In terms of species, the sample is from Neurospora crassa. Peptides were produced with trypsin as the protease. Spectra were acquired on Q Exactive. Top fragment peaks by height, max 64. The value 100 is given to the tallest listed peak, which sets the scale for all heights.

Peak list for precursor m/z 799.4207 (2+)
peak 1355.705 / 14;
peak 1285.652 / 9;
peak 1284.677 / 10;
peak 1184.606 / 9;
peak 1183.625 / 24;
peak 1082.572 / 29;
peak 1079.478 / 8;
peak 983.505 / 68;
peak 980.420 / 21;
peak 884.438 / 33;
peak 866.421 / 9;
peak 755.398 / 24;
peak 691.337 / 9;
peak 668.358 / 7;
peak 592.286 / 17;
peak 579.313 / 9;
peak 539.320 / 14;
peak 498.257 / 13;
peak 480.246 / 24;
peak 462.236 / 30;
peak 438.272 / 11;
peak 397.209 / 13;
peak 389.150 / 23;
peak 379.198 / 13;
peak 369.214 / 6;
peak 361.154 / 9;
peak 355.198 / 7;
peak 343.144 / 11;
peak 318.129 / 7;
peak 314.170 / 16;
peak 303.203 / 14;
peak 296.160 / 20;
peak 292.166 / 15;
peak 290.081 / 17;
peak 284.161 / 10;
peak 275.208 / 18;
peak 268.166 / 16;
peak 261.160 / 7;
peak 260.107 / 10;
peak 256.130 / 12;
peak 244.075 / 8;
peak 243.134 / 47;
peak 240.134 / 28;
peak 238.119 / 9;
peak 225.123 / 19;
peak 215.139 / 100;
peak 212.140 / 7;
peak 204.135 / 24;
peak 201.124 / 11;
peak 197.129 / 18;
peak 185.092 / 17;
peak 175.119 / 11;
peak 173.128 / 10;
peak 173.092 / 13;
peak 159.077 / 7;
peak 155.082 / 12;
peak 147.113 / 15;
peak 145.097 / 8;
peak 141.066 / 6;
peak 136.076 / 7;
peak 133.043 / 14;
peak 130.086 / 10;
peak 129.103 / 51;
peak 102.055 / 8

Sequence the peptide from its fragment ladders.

The precursor at m/z 799.4207 with charge 2+ has a neutral mass of 1596.827 Da.

y series, reading in from the C-terminus, initial value water plus a proton (19.018):
y1 147.113: +128.095 = K
y2 275.208: +128.095 = K
y3 438.272: +163.064 = Y
y4 539.320: +101.048 = T
y5 668.358: +129.038 = E
y6 755.398: +87.040 = S
y7 884.438: +129.040 = E
y8 983.505: +99.067 = V
y9 1082.572: +99.067 = V
y10 1183.625: +101.053 = T
y11 1284.677: +101.052 = T
y12 1355.705: +71.028 = A
Gap between the last y ion and the whole peptide (MH+): 242.13 = possibly E + L/I, or K + N

b ladder, starting at 1.007 for a proton, read from the N-terminus:
b2 243.134: +242.127 = possibly E + L/I, or K + N
b3 314.170: +71.036 = A

Result: [242.127 Da]ATTVVESETYKK, incomplete where a mass is shown.

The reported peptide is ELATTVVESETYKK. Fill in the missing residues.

Gap 242.127 -> EL (242.127)
Its calculated mass is 1596.825 Da, and the precursor gives 1596.827.

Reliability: very high, 99%
Peak identities:
147.113 y1
275.208 y2
438.272 y3
539.320 y4
668.358 y5
755.398 y6
884.438 y7
983.505 y8
1082.572 y9
1183.625 y10
1284.677 y11
1355.705 y12
243.134 b2
314.170 b3
129.103 y1-H2O
130.086 y1-NH3
866.421 y7-H2O
225.123 b2-H2O
296.160 b3-H2O
397.209 b4-H2O
498.257 b5-H2O
102.055 a1
215.139 a2
145.097 int(AT-CO)
155.082 int(AT-H2O)
173.092 int(AT)
173.128 int(TV-CO)
201.124 int(TV)
292.166 int(YK)
318.129 int(SET)
136.076 immonium Y